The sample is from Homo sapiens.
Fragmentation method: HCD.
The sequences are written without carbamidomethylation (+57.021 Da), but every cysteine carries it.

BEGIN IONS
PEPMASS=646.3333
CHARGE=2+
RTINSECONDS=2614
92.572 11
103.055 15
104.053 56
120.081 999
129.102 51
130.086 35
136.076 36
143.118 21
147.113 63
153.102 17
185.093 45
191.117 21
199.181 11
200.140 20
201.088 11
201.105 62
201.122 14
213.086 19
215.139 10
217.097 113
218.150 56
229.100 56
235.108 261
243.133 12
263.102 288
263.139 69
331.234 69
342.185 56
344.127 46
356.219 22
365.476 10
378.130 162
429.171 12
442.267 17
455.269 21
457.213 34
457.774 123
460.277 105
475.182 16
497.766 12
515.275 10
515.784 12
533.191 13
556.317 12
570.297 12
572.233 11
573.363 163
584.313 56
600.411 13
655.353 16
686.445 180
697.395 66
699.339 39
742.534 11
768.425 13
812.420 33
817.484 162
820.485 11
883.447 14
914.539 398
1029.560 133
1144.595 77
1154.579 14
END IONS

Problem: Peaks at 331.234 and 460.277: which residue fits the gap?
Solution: Observed 129.043, residue mass 129.043, matched to glutamate (E).

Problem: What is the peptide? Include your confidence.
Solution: FDDPMLLELAK, probability 99%

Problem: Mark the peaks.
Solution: 147.113 = y1 | 218.150 = y2 | 331.234 = y3 | 460.277 = y4 | 573.363 = y5 | 686.445 = y6 | 817.484 = y7 | 914.539 = y8 | 457.774 = y8^2 | 1029.560 = y9 | 1144.595 = y10 | 263.102 = b2 | 378.130 = b3 | 475.182 = b4 | 129.102 = y1-18 | 130.086 = y1-17 | 200.140 = y2-18 | 201.122 = y2-17 | 442.267 = y4-18 | 235.108 = a2 | 185.093 = internal DP-28 | 201.105 = internal PM-28 | 213.086 = internal DP | 215.139 = internal LE-28 | 229.100 = internal PM | 243.133 = internal LE | 342.185 = internal PML | 344.127 = internal DPM | 356.219 = internal LLE | 455.269 = internal PMLL | 457.213 = internal DPML | 584.313 = internal PMLLE | 697.395 = internal PMLLEL | 104.053 = M immonium | 120.081 = F immonium

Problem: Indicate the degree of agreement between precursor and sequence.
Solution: Error in ppm: -0.7 (calculated m/z 646.3338).